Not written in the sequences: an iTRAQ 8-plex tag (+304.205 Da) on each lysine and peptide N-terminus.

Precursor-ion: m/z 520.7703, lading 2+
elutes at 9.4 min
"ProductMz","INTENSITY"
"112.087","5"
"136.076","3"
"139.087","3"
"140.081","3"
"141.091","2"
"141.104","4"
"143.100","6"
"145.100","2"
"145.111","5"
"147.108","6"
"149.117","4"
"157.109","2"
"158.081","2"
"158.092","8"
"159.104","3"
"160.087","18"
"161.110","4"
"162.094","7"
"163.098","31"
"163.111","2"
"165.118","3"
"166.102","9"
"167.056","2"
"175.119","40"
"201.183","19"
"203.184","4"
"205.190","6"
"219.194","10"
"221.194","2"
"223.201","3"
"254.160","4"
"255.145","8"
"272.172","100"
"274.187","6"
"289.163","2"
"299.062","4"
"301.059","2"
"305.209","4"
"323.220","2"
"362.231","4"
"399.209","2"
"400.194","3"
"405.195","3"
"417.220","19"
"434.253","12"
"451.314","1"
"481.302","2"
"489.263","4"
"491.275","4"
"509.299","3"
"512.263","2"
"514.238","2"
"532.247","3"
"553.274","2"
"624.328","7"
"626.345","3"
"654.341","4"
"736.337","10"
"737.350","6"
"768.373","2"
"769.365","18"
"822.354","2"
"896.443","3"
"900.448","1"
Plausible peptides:
* GFN[Deamidated]QGGR, probability 90%
Calculated monoisotopic mass: 1039.5354 Da
Interpreted peaks: 112.09 (Imm-R-NH3) | 157.11 (y1-H2O+) | 158.09 (y1-NH3+) | 175.12 (y1+) | 289.16 (y3+) | 362.23 (b1+) | 399.21 (y4-H2O+) | 400.19 (y4-NH3+) | 417.22 (y4+) | 481.30 (a2+) | 509.30 (b2+) | 512.26 (parent-NH3++) | 532.25 (y5+) | 624.33 (b3+)

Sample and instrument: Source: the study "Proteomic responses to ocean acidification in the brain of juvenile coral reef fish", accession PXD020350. Sample source (organism): Acanthochromis polyacanthus. Conditions of this sample: material: whole brain; time: juvenile, 5 weeks old; extract: protein, tryptic peptides, SCX fractionated; mixed channels: control and elevated CO2 (short-term, long-term, inter-generational) for sensitive and tolerant parental phenotypes. Protease: trypsin. The data come from Q Exactive HF.